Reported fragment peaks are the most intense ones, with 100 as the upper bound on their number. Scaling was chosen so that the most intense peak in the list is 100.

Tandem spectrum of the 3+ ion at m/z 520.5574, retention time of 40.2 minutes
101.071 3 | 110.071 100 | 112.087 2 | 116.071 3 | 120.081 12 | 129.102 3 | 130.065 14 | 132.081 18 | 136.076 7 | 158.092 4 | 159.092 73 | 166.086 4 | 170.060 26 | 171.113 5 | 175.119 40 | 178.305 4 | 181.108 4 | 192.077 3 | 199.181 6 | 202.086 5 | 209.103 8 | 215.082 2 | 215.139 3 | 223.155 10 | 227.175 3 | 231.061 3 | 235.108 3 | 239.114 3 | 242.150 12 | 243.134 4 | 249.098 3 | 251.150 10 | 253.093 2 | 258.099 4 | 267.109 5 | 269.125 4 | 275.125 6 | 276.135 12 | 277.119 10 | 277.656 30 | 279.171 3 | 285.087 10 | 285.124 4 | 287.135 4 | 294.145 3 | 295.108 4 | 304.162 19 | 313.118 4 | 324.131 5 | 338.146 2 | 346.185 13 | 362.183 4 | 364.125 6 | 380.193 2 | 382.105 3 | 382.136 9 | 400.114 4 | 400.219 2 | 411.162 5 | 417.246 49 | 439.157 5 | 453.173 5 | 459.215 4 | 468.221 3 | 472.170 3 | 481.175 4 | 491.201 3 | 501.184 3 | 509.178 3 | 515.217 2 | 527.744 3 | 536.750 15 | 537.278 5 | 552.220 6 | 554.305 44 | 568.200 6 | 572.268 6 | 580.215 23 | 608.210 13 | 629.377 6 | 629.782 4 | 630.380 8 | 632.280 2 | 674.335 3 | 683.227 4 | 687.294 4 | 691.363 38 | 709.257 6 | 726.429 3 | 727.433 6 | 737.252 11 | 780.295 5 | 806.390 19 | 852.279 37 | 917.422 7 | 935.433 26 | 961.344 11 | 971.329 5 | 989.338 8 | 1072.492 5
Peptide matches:
- WDDAHEDHHIER | high, 99%
Calculated monoisotopic mass: 1558.6549 Da | Cleavages seen: 11 of 11 | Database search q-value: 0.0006 | Neutral mass: 1558.650 Da | Order not fixed by the main ion series: none
Peak assignments: 110.071 (H immonium), 112.087 (R-NH3 immonium), 158.092 (y1-NH3), 159.092 (W immonium), 175.119 (y1), 181.108 (AH-CO internal), 209.103 (AH internal), 215.139 (IE-CO internal), 223.155 (HI-CO internal), 231.061 (DD internal), 239.114 (HE-CO internal), 243.134 (IE internal), 249.098 (HE-H2O internal), 251.150 (HI internal), 253.093 (DH internal), 267.109 (HE internal), 275.125 (HH internal), 277.656 (y4++), 287.135 (y2-NH3), 304.162 (y2), 313.118 (b5++), 324.131 (DAH internal), 338.146 (AHE internal), 346.185 (y5++), 362.183 (HIE-H2O internal), 364.125 (HED-H2O internal), 380.193 (HIE internal), 382.136 (HED internal), 400.219 (y3-NH3), 417.246 (y3), 439.157 (DDAH internal), 453.173 (DAHE internal), 459.215 (y7-H2O++), 468.221 (y7++), 527.744 (y8-H2O++), 536.750 (y8++), 537.278 (y4-NH3), 554.305 (y4), 572.268 (y9++), 629.782 (y10++), 674.335 (y5-NH3), 687.294 (y11++), 691.363 (y5), 806.390 (y6), 917.422 (y7-H2O), 935.433 (y7), 1072.492 (y8)

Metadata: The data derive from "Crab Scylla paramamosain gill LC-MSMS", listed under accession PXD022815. Species of origin: Scylla paramamosain. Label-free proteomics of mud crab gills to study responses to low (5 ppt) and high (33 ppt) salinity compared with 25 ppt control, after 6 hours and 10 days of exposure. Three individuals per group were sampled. Gill proteins extracted with 8 M urea and sonication, cleaned up, separated by SDS-PAGE in five fractions, in-gel trypsin digestion, fractions pooled; C18 nanoLC with 194 min gradient on Orbitrap Fusion Lumos, DDA HCD; MaxQuant LFQ. The digest was prepared with trypsin. MS instrument: Orbitrap Fusion Lumos | fragmentation: HCD.